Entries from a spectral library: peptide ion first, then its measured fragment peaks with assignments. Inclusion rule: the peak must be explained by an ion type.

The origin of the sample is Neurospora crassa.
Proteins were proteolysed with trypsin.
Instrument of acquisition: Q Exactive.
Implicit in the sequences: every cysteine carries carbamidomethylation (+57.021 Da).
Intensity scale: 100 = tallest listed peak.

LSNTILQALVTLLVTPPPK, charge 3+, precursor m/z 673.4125
- 129.103 (29) [y_1-H2O];
- 147.113 (18) [y_1];
- 173.129 (22) [a_2];
- 185.130 (19) [internal AL];
- 185.165 (18) [internal LV-CO];
- 187.145 (19) [internal TI-CO];
- 199.181 (10) [internal IL-CO];
- 200.104 (7) [internal QA];
- 201.123 (36) [b_2];
- 213.161 (8) [internal LV];
- 215.140 (23) [internal TI];
- 216.098 (8) [internal NT];
- 227.176 (8) [internal IL];
- 242.150 (8) [internal LQ];
- 244.166 (26) [y_2];
- 341.220 (55) [y_3];
- 367.237 (9) [y_7-H2O^2+];
- 398.203 (9) [b_4-H2O];
- 438.272 (100) [y_4];
- 529.295 (7) [b_5];
- 539.318 (19) [y_5];
- 638.387 (9) [y_6];
- 751.468 (22) [y_7];
- 965.607 (7) [y_9]
Chance of being right: 99%

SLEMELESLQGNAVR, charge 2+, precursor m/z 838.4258
- 102.056 (16) [imm(E)];
- 173.129 (100) [a_2];
- 175.119 (66) [y_1];
- 201.124 (67) [b_2];
- 243.134 (23) [internal LE];
- 261.091 (29) [internal EM];
- 312.156 (23) [b_3-H2O];
- 330.167 (60) [b_3];
- 516.291 (45) [y_5];
- 644.349 (42) [y_6];
- 757.432 (25) [y_7];
- 844.466 (75) [y_8];
- 973.510 (58) [y_9];
- 1086.593 (56) [y_10];
- 1215.635 (29) [y_11]
Chance of being right: 90%